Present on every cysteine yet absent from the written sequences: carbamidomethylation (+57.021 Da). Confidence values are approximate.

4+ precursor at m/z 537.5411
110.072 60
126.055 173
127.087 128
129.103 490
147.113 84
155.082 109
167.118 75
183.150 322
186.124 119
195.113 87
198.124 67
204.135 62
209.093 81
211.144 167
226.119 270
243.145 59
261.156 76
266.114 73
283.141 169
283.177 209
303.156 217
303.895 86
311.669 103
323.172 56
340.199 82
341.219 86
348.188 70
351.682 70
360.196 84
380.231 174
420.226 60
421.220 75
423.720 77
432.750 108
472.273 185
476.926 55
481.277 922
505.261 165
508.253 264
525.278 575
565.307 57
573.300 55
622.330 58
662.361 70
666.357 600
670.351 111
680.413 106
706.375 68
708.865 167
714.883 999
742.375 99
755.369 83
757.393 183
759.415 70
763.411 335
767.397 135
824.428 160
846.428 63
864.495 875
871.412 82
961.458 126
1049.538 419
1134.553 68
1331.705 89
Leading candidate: NKPQGPPPPGKPQGPPPQGGSK (confidence 99%)
PTMs: none; Elemental formula: C95H151N29O28; Cleavages seen: 13 of 21; Protein match: Basic salivary proline-rich protein 2 (PRB2, P02812); Species: Homo sapiens; Precursor neutral mass: 2146.135 Da; Residues the ladder does not order: N1-K2, Q4-G5, P9-K11, P12-Q13, P17-Q18, G19-S21
Fragment ions: y1 at 147.113, y4 at 348.188, y6 at 573.300, y7 at 670.351, y8 at 767.397, y9 at 824.428, y11 at 1049.538, y14 at 1331.705, y14²⁺ at 666.357, y15²⁺ at 714.883, y15³⁺ at 476.926, y16²⁺ at 763.411, b2 at 243.145, b3 at 340.199, b5 at 525.278, b6 at 622.330, b6²⁺ at 311.669, b7²⁺ at 360.196, b13²⁺ at 662.361, y1-H2O at 129.103, y15-NH3²⁺ at 706.375, b2-NH3 at 226.119, b3-NH3 at 323.172, b5-NH3 at 508.253, b6-NH3²⁺ at 303.156, b7-NH3²⁺ at 351.682, internal GP-CO at 127.087, internal GP at 155.082, internal PP-CO at 167.118, internal GK at 186.124, internal PP at 195.113, internal PQG at 283.141, internal PGK at 283.177, internal PPGK at 380.231, internal PPPQ at 420.226, internal PGKPQG at 565.307

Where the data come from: The sample was obtained from Homo sapiens. Experimental condition: material: stimulated saliva; extract: LysC and trypsin digest; method: nano-LC C18 reversed phase, Q Exactive HF, top12 DDA HCD. Precursor fragmentation: HCD.